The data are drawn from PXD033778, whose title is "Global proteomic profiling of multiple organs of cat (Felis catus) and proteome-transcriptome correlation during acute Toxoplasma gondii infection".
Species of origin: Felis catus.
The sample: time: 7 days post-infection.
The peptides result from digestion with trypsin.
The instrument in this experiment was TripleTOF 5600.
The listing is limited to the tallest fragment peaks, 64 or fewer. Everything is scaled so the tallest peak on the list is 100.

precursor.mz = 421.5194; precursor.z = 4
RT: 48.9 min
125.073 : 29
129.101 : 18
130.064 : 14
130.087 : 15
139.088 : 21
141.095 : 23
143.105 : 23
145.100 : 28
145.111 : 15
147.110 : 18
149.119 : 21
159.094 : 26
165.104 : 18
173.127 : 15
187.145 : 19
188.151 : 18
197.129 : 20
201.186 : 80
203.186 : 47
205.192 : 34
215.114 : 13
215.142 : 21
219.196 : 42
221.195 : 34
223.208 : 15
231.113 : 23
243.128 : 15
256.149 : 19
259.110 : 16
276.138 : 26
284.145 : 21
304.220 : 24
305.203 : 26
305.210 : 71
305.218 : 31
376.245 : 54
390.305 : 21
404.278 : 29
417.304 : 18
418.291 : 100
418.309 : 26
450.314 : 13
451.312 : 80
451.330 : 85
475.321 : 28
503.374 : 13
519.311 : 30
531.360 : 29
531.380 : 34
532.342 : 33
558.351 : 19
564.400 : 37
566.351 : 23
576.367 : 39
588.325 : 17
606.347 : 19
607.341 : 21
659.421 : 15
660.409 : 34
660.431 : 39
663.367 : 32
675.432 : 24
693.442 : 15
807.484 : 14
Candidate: (itraq8)-LLEFQLALK(itraq8) (prob. 99%)
Modified residues: an iTRAQ 8-plex tag on the N-terminus and an iTRAQ 8-plex tag on K9; Molecular formula: C66[13C]14H135N17[15N]2O19; Intensity explained: 22%; Backbone bonds with an ion: 6 of 8; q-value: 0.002; Observed mass: 1682.048 Da; Order not fixed by the main ion series: Q5-A7
Fragment assignments:
mz,ion
418.291,b1
451.312,y1
305.210,intact tag
660.431,b3
564.400,y2
531.380,b2
390.305,a1
807.484,b4
503.374,a2